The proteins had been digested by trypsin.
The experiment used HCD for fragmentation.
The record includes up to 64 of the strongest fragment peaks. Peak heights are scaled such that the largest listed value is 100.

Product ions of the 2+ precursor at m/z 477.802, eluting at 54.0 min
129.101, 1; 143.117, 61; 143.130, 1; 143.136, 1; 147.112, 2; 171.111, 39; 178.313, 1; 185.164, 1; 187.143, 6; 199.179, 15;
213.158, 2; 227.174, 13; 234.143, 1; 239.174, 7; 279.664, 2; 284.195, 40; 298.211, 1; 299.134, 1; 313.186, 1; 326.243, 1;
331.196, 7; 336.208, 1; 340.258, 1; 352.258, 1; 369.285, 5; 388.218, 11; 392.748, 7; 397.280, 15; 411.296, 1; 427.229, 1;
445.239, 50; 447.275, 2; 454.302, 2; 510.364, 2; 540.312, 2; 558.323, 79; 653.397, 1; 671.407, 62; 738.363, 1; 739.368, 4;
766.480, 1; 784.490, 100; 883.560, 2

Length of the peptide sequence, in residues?
10 residues.

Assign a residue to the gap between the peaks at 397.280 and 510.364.
The residue matching the gap of 113.084 is leucine or isoleucine (L/I), residue mass 113.084.

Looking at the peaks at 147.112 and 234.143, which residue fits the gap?
For a gap of 87.031, the match is serine (S), with residue mass 87.032.

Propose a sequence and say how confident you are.
  AVLLIGGPSK | confident, 99%

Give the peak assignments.
147.112: y1
234.143: y2
331.196: y3
388.218: y4
445.239: y5
558.323: y6
279.664: y6++
671.407: y7
336.208: y7++
784.490: y8
392.748: y8++
883.560: y9
171.111: b2
284.195: b3
397.280: b4
510.364: b5
129.101: y1-H2O
313.186: y3-H2O
427.229: y5-H2O
540.312: y6-H2O
653.397: y7-H2O
766.480: y8-H2O
143.117: a2
369.285: a4
185.164: int(VL-CO)
199.179: int(LL-CO)
213.158: int(VL)
227.174: int(LL)
299.134: int(GGPS)
326.243: int(VLL)
340.258: int(LLI)

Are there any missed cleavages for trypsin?
Missed cleavages: none.

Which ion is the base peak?
m/z 784.490: y8, the last 8 residues (LLIGGPSK), charge 1+.

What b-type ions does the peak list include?
b2, b3, b4 and b5.

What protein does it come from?
mannose-1-phosphate guanylyltransferase (FGENESH: predicted gene_14.192, A0A0K3CU80, Rhodotorula toruloides), residues 27 to 36 (not unique: other genes encoding it, 2).